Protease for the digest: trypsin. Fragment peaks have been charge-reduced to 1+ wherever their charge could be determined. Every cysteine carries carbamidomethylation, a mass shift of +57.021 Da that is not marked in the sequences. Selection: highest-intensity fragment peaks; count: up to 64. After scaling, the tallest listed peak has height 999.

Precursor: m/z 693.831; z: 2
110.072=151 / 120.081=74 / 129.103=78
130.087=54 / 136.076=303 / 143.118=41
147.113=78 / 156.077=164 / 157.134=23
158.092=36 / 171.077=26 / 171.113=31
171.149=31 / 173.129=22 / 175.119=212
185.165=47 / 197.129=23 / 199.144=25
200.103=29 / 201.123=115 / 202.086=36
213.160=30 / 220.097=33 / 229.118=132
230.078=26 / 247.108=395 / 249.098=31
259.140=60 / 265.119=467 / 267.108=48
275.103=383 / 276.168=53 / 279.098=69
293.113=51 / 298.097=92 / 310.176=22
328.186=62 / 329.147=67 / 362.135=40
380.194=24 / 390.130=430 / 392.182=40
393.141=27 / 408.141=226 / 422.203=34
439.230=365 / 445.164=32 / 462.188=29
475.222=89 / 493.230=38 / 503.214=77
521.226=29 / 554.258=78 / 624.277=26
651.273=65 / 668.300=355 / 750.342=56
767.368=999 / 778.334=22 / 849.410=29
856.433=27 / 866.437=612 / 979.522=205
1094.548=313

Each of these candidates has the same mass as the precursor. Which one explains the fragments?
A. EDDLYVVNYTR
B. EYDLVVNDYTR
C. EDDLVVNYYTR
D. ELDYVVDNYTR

B - EYDLVVNDYTR.

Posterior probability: 99%
Assigned peaks: y(6)+ = 767.368, y(7)+ = 866.437, a(2)+ = 265.119, b(3)-H2O+ = 390.130, b(2)-H2O+ = 275.103, y(3)+ = 439.230, y(5)+ = 668.300, y(9)+ = 1094.548, Imm-Y = 136.076, b(3)+ = 408.141, y(1)+ = 175.119, y(8)+ = 979.522, internal DL = 229.118, internal DL-CO = 201.123, y(4)+ = 554.258, b(4)-H2O+ = 503.214, internal YD = 279.098, internal VND = 329.147, y(5)-NH3+ = 651.273, internal DLV = 328.186, y(2)-NH3+ = 259.140, y(6)-NH3+ = 750.342, y(2)+ = 276.168, b(2)+ = 293.113, internal LV-CO = 185.165, internal YDL = 392.182, a(4)+ = 493.230, y(1)-NH3+ = 158.092, y(3)-NH3+ = 422.203, internal VV-CO = 171.149, internal LV = 213.160, y(7)-NH3+ = 849.410, b(4)+ = 521.226, internal NDY = 393.141, internal ND = 230.078, internal VV = 199.144